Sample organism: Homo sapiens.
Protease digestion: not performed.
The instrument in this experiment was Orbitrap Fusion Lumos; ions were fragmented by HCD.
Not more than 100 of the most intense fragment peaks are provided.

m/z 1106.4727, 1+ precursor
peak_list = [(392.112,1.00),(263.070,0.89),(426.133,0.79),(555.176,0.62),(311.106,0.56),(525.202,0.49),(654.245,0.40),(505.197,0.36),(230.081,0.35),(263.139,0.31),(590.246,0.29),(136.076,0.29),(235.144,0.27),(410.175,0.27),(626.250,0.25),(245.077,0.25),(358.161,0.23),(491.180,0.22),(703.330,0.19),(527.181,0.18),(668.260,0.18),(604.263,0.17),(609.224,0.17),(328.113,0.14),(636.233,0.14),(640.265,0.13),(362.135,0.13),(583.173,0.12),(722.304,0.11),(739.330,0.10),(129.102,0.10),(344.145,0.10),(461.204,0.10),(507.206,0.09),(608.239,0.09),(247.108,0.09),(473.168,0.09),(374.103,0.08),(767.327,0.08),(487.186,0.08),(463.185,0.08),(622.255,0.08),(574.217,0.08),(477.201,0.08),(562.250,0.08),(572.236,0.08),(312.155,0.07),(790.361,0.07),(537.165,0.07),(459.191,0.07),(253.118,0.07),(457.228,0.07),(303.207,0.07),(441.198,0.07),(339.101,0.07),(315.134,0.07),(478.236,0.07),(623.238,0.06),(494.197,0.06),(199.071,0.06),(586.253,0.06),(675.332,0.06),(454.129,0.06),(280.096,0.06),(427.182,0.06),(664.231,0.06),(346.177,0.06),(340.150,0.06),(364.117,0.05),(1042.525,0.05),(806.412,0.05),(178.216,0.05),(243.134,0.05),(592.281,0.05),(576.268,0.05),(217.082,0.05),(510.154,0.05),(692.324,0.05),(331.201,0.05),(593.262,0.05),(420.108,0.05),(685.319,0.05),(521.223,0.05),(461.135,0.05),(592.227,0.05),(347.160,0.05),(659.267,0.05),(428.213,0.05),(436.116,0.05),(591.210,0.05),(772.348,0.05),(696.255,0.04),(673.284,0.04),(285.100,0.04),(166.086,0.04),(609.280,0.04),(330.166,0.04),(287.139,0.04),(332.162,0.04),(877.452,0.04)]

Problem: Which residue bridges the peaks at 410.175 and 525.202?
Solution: Subtraction gives 115.027, which matches the residue mass of aspartate (D) (115.027).

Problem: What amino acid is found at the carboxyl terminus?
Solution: Phenylalanine, symbol F.

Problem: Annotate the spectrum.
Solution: 166.086 y1; 253.118 y2; 340.150 y3; 263.139 b2; 410.175 b3; 525.202 b4; 654.245 b5; 767.327 b6; 346.177 b3-CH4SO; 461.204 b4-CH4SO; 590.246 b5-CH4SO; 636.233 b5-H2O; 703.330 b6-CH4SO; 790.361 b7-CH4SO; 235.144 a2; 626.250 a5; 739.330 a6; 136.076 imm. Y

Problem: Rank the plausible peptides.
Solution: VYM(+15.99)DELSSF
Confidence in the match: high

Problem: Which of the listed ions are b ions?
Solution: b2, b3, b4, b5 and b6.

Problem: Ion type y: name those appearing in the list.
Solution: y1, y2 and y3.